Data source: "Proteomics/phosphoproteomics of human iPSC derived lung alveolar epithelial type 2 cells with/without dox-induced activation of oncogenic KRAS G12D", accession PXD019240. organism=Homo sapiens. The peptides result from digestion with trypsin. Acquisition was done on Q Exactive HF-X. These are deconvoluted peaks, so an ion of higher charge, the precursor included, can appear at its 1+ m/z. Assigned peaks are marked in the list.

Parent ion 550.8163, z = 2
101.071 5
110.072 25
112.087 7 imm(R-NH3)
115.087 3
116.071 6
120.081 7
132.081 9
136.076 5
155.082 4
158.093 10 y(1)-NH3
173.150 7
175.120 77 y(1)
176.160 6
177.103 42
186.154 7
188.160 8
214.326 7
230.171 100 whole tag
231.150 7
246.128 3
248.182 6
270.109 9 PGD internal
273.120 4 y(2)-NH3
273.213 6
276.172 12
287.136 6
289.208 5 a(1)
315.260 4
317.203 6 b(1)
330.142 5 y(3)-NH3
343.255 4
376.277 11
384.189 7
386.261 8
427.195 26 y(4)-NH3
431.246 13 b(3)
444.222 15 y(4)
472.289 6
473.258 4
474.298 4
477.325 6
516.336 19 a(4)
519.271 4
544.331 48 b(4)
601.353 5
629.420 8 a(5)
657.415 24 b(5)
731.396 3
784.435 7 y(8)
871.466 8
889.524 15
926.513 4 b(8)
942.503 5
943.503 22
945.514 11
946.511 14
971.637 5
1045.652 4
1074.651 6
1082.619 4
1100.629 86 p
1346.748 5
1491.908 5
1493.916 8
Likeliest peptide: [TMT6plex]-SGGLLPGDR (95%)
Modifications: a TMT 6/10/11-plex tag on the N-terminus
Calculated mass: 1099.6189 Da
Protein match: InaD-like protein (PATJ, Q8NI35)
Residues: 728-736
Taxon: Homo sapiens
Observed mass: 1099.618 Da
Order taken from the database: P6-D8